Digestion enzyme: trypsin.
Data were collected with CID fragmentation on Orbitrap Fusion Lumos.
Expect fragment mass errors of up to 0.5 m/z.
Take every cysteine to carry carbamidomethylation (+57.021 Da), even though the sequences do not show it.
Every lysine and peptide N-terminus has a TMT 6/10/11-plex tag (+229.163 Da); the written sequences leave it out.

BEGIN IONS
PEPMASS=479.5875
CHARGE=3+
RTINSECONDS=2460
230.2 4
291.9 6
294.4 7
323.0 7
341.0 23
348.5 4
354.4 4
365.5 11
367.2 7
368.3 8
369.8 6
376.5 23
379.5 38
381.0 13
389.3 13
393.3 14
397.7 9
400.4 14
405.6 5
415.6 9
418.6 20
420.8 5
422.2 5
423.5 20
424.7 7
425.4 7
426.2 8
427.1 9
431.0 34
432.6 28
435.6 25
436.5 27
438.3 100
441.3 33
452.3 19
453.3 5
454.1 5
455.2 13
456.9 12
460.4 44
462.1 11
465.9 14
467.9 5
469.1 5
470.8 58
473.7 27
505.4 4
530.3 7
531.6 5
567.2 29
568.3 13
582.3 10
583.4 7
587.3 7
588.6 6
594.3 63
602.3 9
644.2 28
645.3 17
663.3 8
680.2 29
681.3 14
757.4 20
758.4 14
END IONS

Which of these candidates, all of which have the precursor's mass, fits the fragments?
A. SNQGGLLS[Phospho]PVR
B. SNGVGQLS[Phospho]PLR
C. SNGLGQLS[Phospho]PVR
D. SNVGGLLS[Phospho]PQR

D = SNVGGLLS[Phospho]PQR. For the b and y ions, the match counts are 1 for A, 5 for B, 2 for C and 12 for D.

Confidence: secure, 99%
Fragment matches:
- 379.5: b6++
- 431.0: b2
- 435.6: b7++
- 473.7: precursor-H2O+++
- 530.3: b3
- 567.2: y4
- 568.3: y4 M+1
- 587.3: b4
- 644.2: b5
- 680.2: y5
- 681.3: y5 M+1
- 757.4: b6